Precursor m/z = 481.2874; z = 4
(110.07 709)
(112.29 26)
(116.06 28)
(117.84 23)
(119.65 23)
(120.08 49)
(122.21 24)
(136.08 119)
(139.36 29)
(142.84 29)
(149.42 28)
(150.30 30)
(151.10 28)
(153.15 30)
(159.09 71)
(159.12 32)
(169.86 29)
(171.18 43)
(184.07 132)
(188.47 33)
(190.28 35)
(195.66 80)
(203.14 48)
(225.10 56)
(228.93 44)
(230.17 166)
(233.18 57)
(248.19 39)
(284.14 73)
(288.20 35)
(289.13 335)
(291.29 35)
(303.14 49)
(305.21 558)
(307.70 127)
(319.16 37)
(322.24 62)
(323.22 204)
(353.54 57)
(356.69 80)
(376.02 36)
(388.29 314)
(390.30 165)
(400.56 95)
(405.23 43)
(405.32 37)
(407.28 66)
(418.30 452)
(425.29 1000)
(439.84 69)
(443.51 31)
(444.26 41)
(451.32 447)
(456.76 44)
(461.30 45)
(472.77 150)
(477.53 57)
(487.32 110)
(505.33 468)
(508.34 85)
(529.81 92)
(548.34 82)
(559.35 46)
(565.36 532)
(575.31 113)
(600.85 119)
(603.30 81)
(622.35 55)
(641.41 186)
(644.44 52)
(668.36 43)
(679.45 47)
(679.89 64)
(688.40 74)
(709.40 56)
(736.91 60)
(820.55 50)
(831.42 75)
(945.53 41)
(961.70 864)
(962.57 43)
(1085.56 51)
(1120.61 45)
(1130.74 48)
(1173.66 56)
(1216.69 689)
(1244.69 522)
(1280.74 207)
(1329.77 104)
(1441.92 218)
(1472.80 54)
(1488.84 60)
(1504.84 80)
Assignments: 110.07: imm(H); 1216.69: a(7); 305.21: intact tag; 565.36: y(2); 1244.69: b(7); 505.33: b(2); 418.30: b(1); 451.32: y(1); 1280.74: y(7); 390.30: a(1); 472.77: b(5)-NH3++; 136.08: imm(Y); 487.32: b(2)-H2O; 529.81: b(6)++; 548.34: y(2)-NH3; 603.30: internal-YRPW; 1504.84: y(9); 159.09: imm(W); 353.54: b(6)+++; 709.40: y(8)++; 559.35: y(6)++
Likeliest peptide: [TMTpro]-ISHYRPWINK[TMTpro] - almost certain
Elemental formula: C78[13C]14H142N20[15N]4O20
Calculated monoisotopic mass: 1921.1183 Da
Precursor mass error: +1.1 ppm
Intensity explained: 46%
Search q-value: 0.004
Source protein: Chymase (Cma1, P21844)
Position in protein: 233-242

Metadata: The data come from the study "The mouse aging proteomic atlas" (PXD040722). The specimen is from Mus musculus. Experimental condition: strain: C57BL/6J; genotype: wild type; mixed in run: ages 6, 15, 24 and 30 months. Protein cleavage by trypsin. Measured on Orbitrap Fusion Lumos.